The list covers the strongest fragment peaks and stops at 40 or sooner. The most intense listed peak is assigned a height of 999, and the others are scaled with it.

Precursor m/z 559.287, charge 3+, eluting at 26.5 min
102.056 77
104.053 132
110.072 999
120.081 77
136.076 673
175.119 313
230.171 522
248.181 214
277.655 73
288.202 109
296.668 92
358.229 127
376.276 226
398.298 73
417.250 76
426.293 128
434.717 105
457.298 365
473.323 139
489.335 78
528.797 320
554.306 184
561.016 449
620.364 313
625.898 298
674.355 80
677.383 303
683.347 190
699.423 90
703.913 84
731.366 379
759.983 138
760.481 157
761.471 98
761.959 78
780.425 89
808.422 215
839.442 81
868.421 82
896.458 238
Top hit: [TMT6plex]-YIGNMHGN[Deamidated]EVVGR
Confidence: weak, 55%
Other contenders: none of these (weak, 45%)
Measured neutral mass: 1674.839 Da
Peak assignments: 110.072 -> immonium H; 136.076 -> immonium Y; 230.171 -> tag ion; 731.366 -> y7; 175.119 -> y1; 677.383 -> b4; 808.422 -> b5; 104.053 -> immonium M; 434.717 -> y8^2; 780.425 -> a5; 868.421 -> y8; 102.056 -> immonium E

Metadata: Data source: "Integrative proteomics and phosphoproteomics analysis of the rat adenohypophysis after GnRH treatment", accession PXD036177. Species: Rattus norvegicus. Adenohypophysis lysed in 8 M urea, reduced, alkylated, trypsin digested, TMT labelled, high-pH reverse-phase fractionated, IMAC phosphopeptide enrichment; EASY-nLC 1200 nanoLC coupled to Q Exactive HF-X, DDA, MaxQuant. Sample details: material: adenohypophysis; multiplexed conditions: negative control and GnRH (gonadorelin) treated. Proteins were subjected to digestion with trypsin. Tandem mass spectra were obtained by HCD.